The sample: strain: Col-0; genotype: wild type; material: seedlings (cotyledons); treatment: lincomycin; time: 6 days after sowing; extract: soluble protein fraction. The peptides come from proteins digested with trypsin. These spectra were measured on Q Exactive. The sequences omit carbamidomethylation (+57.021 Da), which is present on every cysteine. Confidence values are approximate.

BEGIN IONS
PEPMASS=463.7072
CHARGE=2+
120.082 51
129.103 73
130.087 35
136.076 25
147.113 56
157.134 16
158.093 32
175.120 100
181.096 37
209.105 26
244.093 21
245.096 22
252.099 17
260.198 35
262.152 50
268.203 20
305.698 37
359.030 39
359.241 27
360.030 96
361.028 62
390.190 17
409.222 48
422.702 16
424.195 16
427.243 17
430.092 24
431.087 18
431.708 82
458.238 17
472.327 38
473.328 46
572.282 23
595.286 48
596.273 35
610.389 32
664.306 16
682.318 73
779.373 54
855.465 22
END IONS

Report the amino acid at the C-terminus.
R (arginine).

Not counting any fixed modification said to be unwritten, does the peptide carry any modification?
Yes, it carries oxidation on M1.

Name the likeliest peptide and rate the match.
M(ox)PSGEFSR
Confidence in the match: 0.99
Other contenders: none in contention

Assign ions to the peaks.
120.082 → immonium F
158.093 → y1-NH3
175.120 → y1
181.096 → b2-CH4SO
245.096 → b2
262.152 → y2
390.190 → y7 2+
409.222 → y3
431.708 → prec-CH4SO 2+
595.286 → y5
664.306 → y6-H2O
682.318 → y6
779.373 → y7

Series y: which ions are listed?
y1, y2, y3, y5, y6 and y7.

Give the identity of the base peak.
The peak at m/z 175.120 is assigned to y1, which represents the last residue (R), charge 1+.

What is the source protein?
Proliferating cell nuclear antigen 2 (PCNA2, Q9ZW35), residues 139 to 146.

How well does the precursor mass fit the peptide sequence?
The m/z should be 463.7055 in theory, so the error is +3.8 ppm.